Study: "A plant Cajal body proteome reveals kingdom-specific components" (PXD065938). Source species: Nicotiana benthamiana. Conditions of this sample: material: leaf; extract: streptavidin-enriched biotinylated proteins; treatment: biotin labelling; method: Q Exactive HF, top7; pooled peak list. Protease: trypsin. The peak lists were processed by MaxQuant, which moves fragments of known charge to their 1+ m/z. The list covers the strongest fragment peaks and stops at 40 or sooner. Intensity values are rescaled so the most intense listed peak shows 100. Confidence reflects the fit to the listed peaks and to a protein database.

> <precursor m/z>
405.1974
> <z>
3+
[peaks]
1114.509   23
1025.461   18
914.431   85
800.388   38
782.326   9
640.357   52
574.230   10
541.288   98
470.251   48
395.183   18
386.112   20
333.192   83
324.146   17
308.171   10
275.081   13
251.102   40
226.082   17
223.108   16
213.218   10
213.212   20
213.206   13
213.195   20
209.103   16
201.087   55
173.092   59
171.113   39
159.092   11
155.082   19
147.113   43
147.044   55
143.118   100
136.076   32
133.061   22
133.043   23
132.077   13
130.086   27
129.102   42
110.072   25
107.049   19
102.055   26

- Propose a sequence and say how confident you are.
  - VAENC[Carbamidomethyl]VAHWK - confident

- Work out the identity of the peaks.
  143.118 (a2); 541.288 (y4); 914.431 (y7); 333.192 (y2); 173.092 (internal AE-CO); 201.087 (internal AE); 640.357 (y5); 470.251 (y3); 147.113 (y1); 129.102 (y1-H2O); 171.113 (b2); 800.388 (y6); 130.086 (y1-NH3); 102.055 (immonium E); 110.072 (immonium H); 1114.509 (y9); 133.043 (immonium C(cam)); 395.183 (internal AHW); 1025.461 (y8-H2O); 324.146 (internal HW); 209.103 (internal AH); 275.081 (internal NC[Carbamidomethyl]); 159.092 (immonium W); 308.171 (internal VAH); 574.230 (b5)

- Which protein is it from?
  Chalcone--flavanone isomerase (CHI, Q33DL3, Nicotiana tabacum), residues 107 to 116 (shared; other genes: 2).

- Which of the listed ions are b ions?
  b2 and b5.

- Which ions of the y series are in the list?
  y1, y2, y3, y4, y5, y6, y7 and y9.